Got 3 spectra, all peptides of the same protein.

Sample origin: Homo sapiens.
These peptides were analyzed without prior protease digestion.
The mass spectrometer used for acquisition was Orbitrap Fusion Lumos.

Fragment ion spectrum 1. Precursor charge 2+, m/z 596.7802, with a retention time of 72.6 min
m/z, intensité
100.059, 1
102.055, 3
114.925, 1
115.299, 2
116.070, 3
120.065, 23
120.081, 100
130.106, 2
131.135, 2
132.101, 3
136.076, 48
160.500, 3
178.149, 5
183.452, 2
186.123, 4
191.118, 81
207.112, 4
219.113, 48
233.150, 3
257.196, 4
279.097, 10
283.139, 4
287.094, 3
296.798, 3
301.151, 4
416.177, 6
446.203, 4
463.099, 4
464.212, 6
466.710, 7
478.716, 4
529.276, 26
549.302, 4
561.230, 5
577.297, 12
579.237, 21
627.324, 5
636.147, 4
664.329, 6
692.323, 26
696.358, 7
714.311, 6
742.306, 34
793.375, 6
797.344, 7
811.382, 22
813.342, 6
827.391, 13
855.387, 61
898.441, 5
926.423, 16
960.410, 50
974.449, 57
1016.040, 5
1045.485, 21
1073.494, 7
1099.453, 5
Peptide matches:
- FAYDGKDYLT (0.99)
Explained peaks: 120.081 immonium F; 191.118 a2; 974.449 y8; 960.410 b8; 219.113 b2; 136.076 immonium Y; 120.065 y1; 811.382 y7; 1045.485 y9; 279.097 int. YD; 1073.494 b9; 797.344 b7; 696.358 y6; 464.212 int. YDGK; 793.375 y7-H2O; 416.177 int. DGKD; 186.123 int. GK; 478.716 y8-H2O++; 301.151 int. DGK; 102.055 y1-H2O; 233.150 y2

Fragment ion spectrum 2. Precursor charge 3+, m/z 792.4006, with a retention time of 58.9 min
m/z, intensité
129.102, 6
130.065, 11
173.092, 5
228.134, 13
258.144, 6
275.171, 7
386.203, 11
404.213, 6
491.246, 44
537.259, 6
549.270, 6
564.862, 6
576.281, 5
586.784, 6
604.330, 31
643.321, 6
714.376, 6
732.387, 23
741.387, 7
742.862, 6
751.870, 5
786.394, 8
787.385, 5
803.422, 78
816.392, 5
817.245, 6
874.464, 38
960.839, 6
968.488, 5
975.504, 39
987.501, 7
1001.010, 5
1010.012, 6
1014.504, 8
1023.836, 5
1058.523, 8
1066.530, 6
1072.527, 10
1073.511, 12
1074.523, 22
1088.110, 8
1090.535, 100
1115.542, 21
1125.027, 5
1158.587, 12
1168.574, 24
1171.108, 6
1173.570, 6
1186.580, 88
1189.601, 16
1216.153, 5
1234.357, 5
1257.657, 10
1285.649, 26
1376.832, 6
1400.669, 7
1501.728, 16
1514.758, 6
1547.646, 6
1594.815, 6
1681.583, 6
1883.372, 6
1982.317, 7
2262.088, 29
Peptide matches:
- LNEDLRSWTAVDTAAQISEQK (0.99)
Explained peaks: 1090.535 y10; 1186.580 b10; 803.422 y7; 491.246 y4; 975.504 y9; 874.464 y8; 604.330 y5; 2262.088 y20; 1285.649 b11; 1168.574 b10-H2O; 732.387 y6; 1074.523 y19++; 1115.542 b9; 1189.601 y11; 1501.728 b13; 228.134 b2; 1073.511 y10-NH3; 1158.587 a10; 386.203 y3-H2O; 1072.527 y10-H2O; 1257.657 a11; 786.394 p-H2O+++; 1014.504 b8; 741.387 b6; 275.171 y2; 1400.669 b12; 714.376 y6-H2O; 537.259 y10-NH3++; 742.862 b13-NH3++; 404.213 y3; 1010.012 y18++; 258.144 y2-NH3; 549.270 b9-H2O++; 129.102 y1-H2O; 586.784 y11-NH3++; 643.321 b11++; 173.092 int. TA; 1001.010 y18-H2O++

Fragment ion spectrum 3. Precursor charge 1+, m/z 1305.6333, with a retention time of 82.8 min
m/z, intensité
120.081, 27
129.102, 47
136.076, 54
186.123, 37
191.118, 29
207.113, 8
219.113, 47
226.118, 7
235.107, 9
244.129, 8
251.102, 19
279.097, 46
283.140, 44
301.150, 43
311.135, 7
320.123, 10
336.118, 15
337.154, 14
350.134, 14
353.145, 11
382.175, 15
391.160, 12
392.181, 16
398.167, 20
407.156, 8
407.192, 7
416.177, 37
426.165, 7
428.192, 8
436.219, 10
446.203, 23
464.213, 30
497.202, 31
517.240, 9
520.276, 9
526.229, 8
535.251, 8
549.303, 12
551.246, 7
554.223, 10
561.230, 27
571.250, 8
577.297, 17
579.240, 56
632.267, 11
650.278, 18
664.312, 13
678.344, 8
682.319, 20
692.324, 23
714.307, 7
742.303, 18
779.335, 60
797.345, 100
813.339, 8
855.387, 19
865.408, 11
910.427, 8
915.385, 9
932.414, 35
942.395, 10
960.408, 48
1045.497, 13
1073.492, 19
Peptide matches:
- FAYDGKDYLTL (0.99)
Explained peaks: 797.345 b7; 779.335 b7-H2O; 136.076 immonium Y; 960.408 b8; 219.113 b2; 301.150 int. DGK; 416.177 int. DGKD; 932.414 a8; 497.202 b4; 464.213 int. YDGK; 191.118 a2; 120.081 immonium F; 682.319 b6; 1073.492 b9; 392.181 int. DYL; 382.175 b3; 336.118 int. YDG; 350.134 int. AYD; 1045.497 a9; 664.312 b6-H2O; 942.395 b8-H2O; 554.223 b5; 520.276 int. KDYL; 526.229 a5; 407.156 int. AYDG; 407.192 int. KDY

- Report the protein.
  HLA class I histocompatibility antigen, alpha chain E (HLA-E, P13747).

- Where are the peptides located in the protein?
  FAYDGKDYLT (137-146), FAYDGKDYLTL (137-147), LNEDLRSWTAVDTAAQISEQK (147-167).

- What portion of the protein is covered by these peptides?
  31 of 358 residues covered (9%).